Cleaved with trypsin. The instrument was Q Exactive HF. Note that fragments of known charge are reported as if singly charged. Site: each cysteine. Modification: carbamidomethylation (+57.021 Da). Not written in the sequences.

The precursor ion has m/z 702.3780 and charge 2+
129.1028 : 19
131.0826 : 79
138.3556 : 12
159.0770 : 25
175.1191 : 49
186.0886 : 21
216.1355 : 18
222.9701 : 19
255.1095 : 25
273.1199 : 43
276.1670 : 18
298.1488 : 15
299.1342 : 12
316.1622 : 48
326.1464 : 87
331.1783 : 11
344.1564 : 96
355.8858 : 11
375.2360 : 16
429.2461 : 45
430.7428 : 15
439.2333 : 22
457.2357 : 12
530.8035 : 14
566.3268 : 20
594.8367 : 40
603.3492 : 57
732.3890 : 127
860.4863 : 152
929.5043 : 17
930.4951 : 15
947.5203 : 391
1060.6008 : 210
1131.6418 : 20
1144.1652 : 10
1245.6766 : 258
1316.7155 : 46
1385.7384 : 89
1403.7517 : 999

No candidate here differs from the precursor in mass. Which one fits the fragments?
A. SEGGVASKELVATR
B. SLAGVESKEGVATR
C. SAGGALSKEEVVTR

Answer: C
Matches (b and y ions) = 3 for A, 3 for B and 19 for C.

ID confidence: confident, 99%
Peak annotations: 175.1191 -> y1; 276.1670 -> y2; 375.2360 -> y3; 603.3492 -> y5; 732.3890 -> y6; 860.4863 -> y7; 430.7428 -> y7++; 947.5203 -> y8; 1060.6008 -> y9; 530.8035 -> y9++; 1131.6418 -> y10; 566.3268 -> y10++; 594.8367 -> y11++; 1245.6766 -> y12; 1316.7155 -> y13; 159.0770 -> b2; 273.1199 -> b4; 344.1564 -> b5; 457.2357 -> b6; 929.5043 -> y8-H2O; 930.4951 -> y8-NH3; 255.1095 -> b4-H2O; 326.1464 -> b5-H2O; 439.2333 -> b6-H2O; 131.0826 -> a2; 316.1622 -> a5; 429.2461 -> a6; 1403.7517 -> prec; 186.0886 -> AGG internal; 216.1355 -> SK internal